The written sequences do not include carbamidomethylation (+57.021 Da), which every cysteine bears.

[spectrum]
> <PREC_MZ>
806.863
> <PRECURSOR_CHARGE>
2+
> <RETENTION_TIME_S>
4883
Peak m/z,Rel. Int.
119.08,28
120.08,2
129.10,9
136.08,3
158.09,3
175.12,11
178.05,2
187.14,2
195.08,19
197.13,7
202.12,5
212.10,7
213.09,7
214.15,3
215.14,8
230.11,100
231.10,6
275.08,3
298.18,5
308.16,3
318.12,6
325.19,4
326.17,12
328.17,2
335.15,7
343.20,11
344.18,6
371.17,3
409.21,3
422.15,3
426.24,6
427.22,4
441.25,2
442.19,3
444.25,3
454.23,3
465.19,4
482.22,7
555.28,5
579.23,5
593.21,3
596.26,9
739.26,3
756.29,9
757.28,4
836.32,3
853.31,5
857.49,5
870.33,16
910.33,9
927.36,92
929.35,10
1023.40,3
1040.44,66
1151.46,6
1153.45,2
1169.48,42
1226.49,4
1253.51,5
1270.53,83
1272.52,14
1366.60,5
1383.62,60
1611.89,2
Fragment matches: 120.08 = imm(F), 158.09 = y1-17, 175.12 = y1, 187.14 = internal IT-28, 197.13 = internal IT-18, 202.12 = a2, 212.10 = b2-18, 213.09 = b2-17, 215.14 = internal IT, 230.11 = b2, 231.10 = internal TE, 275.08 = internal NC, 318.12 = y2-17, 325.19 = b3-18, 326.17 = b3-17, 335.15 = y2, 343.20 = b3, 344.18 = internal ITE, 422.15 = internal CNF, 426.24 = b4-18, 427.22 = b4-17, 444.25 = b4, 465.19 = y3-17, 482.22 = y3, 555.28 = b5-18, 579.23 = y4-17, 596.26 = y4, 739.26 = y5-17, 756.29 = y5, 853.31 = y6-17, 870.33 = y6, 910.33 = y7-17, 927.36 = y7, 1040.44 = y8, 1151.46 = y9-18, 1169.48 = y9, 1253.51 = y10-17, 1270.53 = y10, 1366.60 = y11-17, 1383.62 = y11
Putative peptide: TQITELGNCNFCR
Conf.: 0.99
Next best: n/a
Molecular formula: C65H105N21O23S2
Monoisotopic mass: 1611.7134 Da
Explained intensity: 82%
Bond coverage: 11 of 12
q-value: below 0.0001
Protein's organism: Schistosoma mansoni
Order not shown by the fragments: T1-Q2

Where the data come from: Sample source (organism): Schistosoma mansoni. Recorded for this sample: material: male posterior third (back end); time: adult, 45 days after mouse infection; sex: male. The protein sample was treated with trypsin for digestion.